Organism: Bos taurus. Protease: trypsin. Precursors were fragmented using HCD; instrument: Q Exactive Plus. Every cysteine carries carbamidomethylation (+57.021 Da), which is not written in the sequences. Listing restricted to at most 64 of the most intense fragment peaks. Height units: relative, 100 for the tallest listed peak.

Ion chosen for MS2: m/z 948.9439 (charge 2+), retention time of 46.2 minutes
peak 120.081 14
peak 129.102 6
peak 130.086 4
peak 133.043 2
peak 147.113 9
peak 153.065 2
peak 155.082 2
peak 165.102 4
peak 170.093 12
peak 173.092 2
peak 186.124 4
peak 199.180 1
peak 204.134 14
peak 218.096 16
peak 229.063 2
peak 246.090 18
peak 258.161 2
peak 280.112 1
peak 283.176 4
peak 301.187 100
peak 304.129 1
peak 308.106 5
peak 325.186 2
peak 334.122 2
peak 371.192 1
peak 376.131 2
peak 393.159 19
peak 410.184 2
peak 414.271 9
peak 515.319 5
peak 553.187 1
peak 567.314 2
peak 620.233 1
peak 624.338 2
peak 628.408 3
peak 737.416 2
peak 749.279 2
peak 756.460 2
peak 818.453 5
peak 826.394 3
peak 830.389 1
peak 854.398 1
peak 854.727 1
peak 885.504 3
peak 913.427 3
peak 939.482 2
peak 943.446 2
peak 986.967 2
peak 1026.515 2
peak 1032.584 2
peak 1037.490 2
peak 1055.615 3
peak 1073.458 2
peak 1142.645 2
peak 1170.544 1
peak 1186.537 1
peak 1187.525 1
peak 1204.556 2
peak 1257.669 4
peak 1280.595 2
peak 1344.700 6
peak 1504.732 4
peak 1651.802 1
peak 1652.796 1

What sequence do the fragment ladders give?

At charge 2+, a precursor m/z of 948.9439 gives a neutral mass of 1895.873 Da.

y series read C-terminus first; origin at water plus a proton (19.018):
y1 147.113: +128.095 = K
y2 204.134: +57.021 = G
y3 301.187: +97.053 = P
y4 414.271: +113.084 = L/I
y5 515.319: +101.048 = T
y6 628.408: +113.089 = L/I
y7 756.460: +128.052 = Q
y8 885.504: +129.044 = E
y10 1055.615: +170.111 = a gap consistent with A + V, or G + L/I
y11 1142.645: +87.030 = S
y12 1257.669: +115.024 = tentatively D
y13 1344.700: +87.031 = S
y14 1504.732: +160.032 = C(+57.02)
y15 1651.802: +147.070 = F
Last y -> MH+ (whole peptide): 245.08 = a gap consistent with M + N

Beginning at a proton (1.007), read the b ions from the N-terminus:
b2 246.090: +245.083 = a gap consistent with M + N
b3 393.159: +147.069 = F
b4 553.187: +160.028 = C(+57.02)

What the steps support is [245.083 Da]FCS[115.024 Da]S[170.111 Da]EQLTLPGK; they leave the rest open. I and L are not distinguished.

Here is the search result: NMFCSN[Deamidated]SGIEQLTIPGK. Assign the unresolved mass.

245.083 = NM (calculated 245.083)
115.024 = N[Deamidated] (calculated 115.027)
170.111 = GI (calculated 170.106)
Whole peptide: calculated 1895.876 Da, measured 1895.873.

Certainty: 99%
Ions assigned: 120.081 Imm-F, 129.102 y1-H2O, 130.086 y1-NH3, 133.043 Imm-C(cam), 147.113 y1, 155.082 int PG, 186.124 y2-H2O, 204.134 y2, 218.096 a2, 229.063 b2-NH3, 246.090 b2, 280.112 int FC-CO, 283.176 y3-H2O, 301.187 y3, 308.106 int FC, 371.192 int IEQ, 376.131 b3-NH3, 393.159 b3, 414.271 y4, 515.319 y5, 553.187 b4, 628.408 y6, 756.460 y7, 885.504 y8, 1055.615 y10, 1142.645 y11, 1257.669 y12, 1344.700 y13, 1504.732 y14, 1651.802 y15, 1652.796 y15 iso1